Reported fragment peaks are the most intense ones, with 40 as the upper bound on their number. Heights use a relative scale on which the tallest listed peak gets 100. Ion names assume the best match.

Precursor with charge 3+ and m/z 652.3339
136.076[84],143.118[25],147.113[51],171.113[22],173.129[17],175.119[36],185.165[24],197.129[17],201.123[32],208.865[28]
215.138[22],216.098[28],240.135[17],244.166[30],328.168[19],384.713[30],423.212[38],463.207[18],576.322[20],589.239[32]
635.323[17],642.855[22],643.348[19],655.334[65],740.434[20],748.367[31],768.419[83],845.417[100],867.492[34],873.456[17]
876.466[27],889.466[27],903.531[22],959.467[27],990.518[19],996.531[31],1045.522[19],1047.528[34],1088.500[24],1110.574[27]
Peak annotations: 143.118 IG-CO internal, 147.113 y1, 171.113 IG internal, 175.119 b3-H2O++, 328.168 b5++, 384.713 b6++, 423.212 y8++, 576.322 y5, 655.334 b5, 748.367 y7, 768.419 b6, 845.417 y8, 867.492 b7, 959.467 y9, 996.531 b8, 1088.500 y10, 1110.574 b9
Putative peptide: RLPC(cam)QLVENPGDC(cam)IGVK
ID confidence: confident, 99%
Modified residues: carbamidomethylation on C4 and carbamidomethylation on C13; Formula: C82H139N25O26S2; Calculated monoisotopic mass: 1953.9765 Da; Precursor mass error: +1.7 ppm; Bonds covered: 8 of 16; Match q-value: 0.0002; Precursor neutral mass: 1953.980 Da; Order taken from the database: R1-Q5, G11-D12, C13-V16

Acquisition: Sampled organism(s): Pocillopora acuta. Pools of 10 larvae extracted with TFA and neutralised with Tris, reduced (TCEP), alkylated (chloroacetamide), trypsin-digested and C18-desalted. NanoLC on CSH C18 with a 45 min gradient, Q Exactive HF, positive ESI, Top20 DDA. Sample details: material: whole larvae (pool of 10); time: stage 4 settler. The peptides result from digestion with trypsin. Instrument: Q Exactive HF (fragmentation by HCD).